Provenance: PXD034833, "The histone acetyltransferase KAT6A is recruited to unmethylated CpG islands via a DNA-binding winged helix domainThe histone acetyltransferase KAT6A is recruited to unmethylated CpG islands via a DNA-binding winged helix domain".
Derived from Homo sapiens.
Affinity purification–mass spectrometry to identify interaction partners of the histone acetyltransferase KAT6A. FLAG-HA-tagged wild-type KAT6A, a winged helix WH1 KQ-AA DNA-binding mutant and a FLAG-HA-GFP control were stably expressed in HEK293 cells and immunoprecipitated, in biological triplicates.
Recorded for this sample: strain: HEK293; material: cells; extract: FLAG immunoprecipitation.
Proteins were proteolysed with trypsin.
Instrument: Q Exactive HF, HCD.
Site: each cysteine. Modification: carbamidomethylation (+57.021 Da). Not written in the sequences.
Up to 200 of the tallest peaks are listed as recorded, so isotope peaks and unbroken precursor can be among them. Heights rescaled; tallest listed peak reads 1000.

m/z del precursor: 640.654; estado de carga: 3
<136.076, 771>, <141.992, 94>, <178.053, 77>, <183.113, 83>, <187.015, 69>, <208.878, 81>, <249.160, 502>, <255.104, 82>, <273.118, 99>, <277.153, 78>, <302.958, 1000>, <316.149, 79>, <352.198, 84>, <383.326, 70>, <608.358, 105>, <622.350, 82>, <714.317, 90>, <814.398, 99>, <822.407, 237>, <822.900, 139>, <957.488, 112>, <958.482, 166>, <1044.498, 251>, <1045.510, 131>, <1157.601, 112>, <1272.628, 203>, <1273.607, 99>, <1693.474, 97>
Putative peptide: YLGNTVDLSSFDFRTGK
Confidence: 90%
PTMs: none | Formula: C86H130N22O28 | Theoretical neutral mass: 1918.9425 Da | Bonds covered: 6 of 16 | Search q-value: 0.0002 | Species: Homo sapiens | Precursor neutral mass: 1918.940 Da
Peak identities:
136.076: Y immonium
249.160: a2
273.118: int(GNT)
277.153: b2
316.149: int(TVD)
608.358: y5
822.407: y15(2+)
957.488: y8
1044.498: y9
1045.510: y9 M+1
1157.601: y10
1272.628: y11